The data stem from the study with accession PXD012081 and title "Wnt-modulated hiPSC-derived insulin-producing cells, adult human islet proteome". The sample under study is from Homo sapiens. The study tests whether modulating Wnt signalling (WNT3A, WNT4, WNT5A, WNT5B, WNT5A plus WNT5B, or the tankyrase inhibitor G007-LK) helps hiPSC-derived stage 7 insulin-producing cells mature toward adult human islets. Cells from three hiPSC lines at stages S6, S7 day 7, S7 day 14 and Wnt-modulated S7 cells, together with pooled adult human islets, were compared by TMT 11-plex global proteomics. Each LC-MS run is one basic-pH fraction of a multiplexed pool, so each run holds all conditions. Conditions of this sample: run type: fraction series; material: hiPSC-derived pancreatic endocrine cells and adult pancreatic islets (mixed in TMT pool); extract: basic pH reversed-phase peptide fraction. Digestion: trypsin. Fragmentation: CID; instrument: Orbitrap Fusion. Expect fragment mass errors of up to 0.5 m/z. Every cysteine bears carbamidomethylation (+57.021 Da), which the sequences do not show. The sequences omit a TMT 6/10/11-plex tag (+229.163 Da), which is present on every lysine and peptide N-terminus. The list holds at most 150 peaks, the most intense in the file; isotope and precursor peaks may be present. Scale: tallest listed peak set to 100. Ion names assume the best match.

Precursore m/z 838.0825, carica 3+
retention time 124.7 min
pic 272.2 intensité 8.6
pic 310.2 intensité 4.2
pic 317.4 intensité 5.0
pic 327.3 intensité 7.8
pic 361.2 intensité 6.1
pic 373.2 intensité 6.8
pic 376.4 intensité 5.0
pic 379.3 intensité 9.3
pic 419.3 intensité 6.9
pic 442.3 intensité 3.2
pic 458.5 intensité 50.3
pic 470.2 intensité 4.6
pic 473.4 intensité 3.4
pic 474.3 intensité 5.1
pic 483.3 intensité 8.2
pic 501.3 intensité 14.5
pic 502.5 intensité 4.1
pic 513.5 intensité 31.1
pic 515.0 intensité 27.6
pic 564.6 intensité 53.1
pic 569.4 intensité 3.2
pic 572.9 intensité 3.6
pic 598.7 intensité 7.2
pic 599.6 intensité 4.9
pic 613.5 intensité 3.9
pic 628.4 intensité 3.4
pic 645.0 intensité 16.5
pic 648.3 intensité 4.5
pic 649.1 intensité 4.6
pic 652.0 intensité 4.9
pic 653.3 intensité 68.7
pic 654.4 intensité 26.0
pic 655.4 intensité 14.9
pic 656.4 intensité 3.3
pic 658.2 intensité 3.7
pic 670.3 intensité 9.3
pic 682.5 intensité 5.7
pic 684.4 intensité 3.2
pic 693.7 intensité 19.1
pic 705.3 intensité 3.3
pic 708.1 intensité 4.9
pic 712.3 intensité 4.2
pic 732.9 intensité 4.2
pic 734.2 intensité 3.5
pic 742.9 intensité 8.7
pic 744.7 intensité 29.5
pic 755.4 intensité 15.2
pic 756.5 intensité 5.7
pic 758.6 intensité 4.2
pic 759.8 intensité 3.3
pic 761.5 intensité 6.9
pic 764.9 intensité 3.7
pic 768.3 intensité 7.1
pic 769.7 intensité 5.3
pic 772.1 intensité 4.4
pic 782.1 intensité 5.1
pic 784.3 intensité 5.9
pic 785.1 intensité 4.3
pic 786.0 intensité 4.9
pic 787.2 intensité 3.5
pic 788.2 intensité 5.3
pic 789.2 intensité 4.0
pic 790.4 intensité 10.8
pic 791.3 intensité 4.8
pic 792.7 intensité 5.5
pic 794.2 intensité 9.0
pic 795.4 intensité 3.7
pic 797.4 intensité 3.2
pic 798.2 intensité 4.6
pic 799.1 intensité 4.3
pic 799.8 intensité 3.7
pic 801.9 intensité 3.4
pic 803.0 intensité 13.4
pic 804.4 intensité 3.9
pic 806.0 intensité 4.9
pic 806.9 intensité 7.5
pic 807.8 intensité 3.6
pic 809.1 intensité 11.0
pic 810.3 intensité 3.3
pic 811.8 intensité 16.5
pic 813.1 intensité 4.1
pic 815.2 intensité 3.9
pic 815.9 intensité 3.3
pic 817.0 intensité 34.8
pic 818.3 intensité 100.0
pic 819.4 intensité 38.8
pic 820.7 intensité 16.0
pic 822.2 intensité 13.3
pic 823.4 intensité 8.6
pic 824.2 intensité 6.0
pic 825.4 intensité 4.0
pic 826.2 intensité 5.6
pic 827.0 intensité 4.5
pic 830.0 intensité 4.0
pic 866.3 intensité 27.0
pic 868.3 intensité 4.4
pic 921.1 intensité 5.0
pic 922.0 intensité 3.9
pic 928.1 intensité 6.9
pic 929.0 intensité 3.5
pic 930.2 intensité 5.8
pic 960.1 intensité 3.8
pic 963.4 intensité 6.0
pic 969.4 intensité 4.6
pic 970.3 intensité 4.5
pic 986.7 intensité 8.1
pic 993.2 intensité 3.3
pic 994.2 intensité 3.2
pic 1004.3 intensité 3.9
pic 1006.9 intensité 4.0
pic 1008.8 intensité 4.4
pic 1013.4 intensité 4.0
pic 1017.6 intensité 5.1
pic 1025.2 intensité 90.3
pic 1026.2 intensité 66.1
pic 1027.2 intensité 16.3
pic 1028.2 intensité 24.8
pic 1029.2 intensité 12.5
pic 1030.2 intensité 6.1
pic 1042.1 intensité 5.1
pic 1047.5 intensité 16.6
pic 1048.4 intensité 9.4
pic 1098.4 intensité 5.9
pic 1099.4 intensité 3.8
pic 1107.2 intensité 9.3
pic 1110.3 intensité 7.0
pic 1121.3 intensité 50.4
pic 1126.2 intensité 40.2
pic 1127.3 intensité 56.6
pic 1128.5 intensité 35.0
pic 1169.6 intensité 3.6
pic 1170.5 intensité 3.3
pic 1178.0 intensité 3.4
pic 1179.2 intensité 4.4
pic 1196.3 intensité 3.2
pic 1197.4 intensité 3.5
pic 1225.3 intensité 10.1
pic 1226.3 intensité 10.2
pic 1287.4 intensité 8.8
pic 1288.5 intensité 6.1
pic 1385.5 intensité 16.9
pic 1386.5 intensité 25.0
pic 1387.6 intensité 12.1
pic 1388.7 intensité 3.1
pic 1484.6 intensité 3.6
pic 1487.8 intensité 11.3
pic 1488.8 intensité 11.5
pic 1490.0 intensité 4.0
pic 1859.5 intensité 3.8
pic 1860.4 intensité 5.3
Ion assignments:
  272.2 y2
  653.3 y5
  768.3 y6
  928.1 y7
  1025.2 y8
  513.5 y8++
  1126.2 y9
  1225.3 y10
  1385.5 y11
  742.9 y12++
  1098.4 y19++
  818.3 b6
  1028.2 b8
  1127.3 b9
  1287.4 b10
  1386.5 b11
  744.7 b12++
  1047.5 b17++
  1121.3 b18++
  693.7 b11++ or y11++
  654.4 y5 13C
  819.4 b6 13C
  929.0 y7 13C
  1026.2 y8 13C
  1029.2 b8 13C
  1288.5 b10 13C
  1387.6 b11 13C
Candidate: SPSPGYPLVCVTPCDPHFPR
Estimated confidence: confident
Not ruled out: n/a
Share of listed intensity explained: 46%; Bond coverage: 12 of 19; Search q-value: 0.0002; Protein match: Extracellular matrix organizing protein FRAS1 (FRAS1, Q86XX4); Residues: 3185-3204; Protein's organism: Homo sapiens; Measured neutral mass: 2511.226 Da; Residues the ladder does not order: P2-Y6, P7-L8, P16-H17, P19-R20